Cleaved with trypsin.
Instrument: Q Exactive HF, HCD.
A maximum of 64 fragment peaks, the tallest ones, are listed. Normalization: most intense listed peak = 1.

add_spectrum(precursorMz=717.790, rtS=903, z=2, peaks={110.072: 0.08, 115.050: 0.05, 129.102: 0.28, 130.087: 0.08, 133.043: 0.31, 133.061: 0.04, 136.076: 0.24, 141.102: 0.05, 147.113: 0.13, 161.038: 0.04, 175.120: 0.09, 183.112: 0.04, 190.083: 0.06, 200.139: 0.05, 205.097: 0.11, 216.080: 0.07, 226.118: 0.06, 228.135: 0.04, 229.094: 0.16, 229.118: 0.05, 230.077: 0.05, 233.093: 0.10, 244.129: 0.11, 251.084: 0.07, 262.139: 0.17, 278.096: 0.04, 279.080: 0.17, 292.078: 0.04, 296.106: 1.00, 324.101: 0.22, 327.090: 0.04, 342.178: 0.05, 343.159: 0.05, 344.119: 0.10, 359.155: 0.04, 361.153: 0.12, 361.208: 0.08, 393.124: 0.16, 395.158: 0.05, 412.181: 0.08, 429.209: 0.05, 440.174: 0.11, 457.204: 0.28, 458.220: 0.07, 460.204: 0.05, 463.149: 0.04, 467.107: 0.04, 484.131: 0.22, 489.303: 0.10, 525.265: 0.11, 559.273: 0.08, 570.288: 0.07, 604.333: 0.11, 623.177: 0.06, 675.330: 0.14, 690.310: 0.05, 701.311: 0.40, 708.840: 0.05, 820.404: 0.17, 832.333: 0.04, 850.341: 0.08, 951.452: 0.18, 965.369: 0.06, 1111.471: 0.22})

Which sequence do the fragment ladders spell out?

The precursor at m/z 717.790 with charge 2+ has a neutral mass of 1433.565 Da.

For the y series, read from the C-terminus and start from water plus a proton (19.018):
y1 147.113: +128.095 = K
y2 262.139: +115.026 = D
y3 361.208: +99.069 = V
y4 489.303: +128.095 = K
y5 604.333: +115.030 = D
y7 820.404: +216.071 = perhaps D + T, or E + S (order unknown)
y8 951.452: +131.048 = M
y9 1111.471: +160.019 = C(+57.02)
Beyond the last y ion, up to the whole peptide (MH+): 323.10 = perhaps C(+57.02) + Y (order unknown)

With a proton (1.007) as the starting point, the b ladder from the N-terminus reads:
b2 324.101: +323.094 = perhaps C(+57.02) + Y (order unknown)
b3 484.131: +160.030 = C(+57.02)

From these steps alone: (323.094 Da)C(cam)M(216.071 Da)DKVDK.

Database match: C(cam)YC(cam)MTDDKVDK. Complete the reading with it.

Gap 323.094 -> C(cam)Y (323.094)
Gap 216.071 -> TD (216.075)
Calculated mass 1433.563 Da; observed 1433.565 Da.

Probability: 0.99
Marked peaks:
  129.102 y1-H2O+
  130.087 y1-NH3+
  133.043 a1+
  136.076 immonium Y
  147.113 y1+
  233.093 internal MT
  244.129 y2-H2O+
  262.139 y2+
  292.078 internal C(cam)M
  296.106 a2+
  324.101 b2+
  359.155 internal DDK
  361.208 y3+
  393.124 internal C(cam)MT
  458.220 internal DDKV
  460.204 internal TDDK
  463.149 internal MTDD
  484.131 b3+
  489.303 y4+
  604.333 y5+
  820.404 y7+
  951.452 y8+
  1111.471 y9+